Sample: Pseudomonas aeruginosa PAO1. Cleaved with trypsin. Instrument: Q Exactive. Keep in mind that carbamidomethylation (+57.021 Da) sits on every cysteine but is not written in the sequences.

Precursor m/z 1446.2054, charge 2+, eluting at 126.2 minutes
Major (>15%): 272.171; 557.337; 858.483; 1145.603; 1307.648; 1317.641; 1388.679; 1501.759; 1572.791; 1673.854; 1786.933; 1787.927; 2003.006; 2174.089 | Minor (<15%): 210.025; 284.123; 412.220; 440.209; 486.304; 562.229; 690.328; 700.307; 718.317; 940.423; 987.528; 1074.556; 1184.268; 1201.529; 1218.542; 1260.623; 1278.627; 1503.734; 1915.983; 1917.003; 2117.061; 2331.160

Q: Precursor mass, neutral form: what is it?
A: Applying (m/z − 1.00728) × 2 yields 2890.396 Da.

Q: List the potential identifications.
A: FMGPEGVGNSEITAIAGDASEGMLATLPR (confidence 0.99)

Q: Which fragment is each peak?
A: y2 at 272.17 | GPE internal at 284.12 | PEGVG internal at 440.21 | y4 at 486.30 | y5 at 557.34 | b5 at 562.23 | a7 at 690.33 | b7-18 at 700.31 | b7 at 718.32 | y8 at 858.48 | y9 at 987.53 | y10 at 1074.56 | y11 at 1145.60 | b12-17 at 1201.53 | b12 at 1218.54 | y12 at 1260.62 | y26(2+) at 1278.63 | y13 at 1317.64 | y14 at 1388.68 | y15 at 1501.76 | b15 at 1503.73 | y16 at 1572.79 | y17 at 1673.85 | y18 at 1786.93 | y18 M+1 at 1787.93 | y19 at 1915.98 | y20 at 2003.01 | y21 at 2117.06 | y22 at 2174.09

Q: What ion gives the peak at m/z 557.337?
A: The peak at m/z 557.337 is assigned to y5, which represents the last 5 residues (ATLPR), charge 1+.

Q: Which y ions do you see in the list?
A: y2, y4, y5, y8, y9, y10, y11, y12, y13, y14, y15, y16, y17, y18, y19, y20, y21, y22 and y26.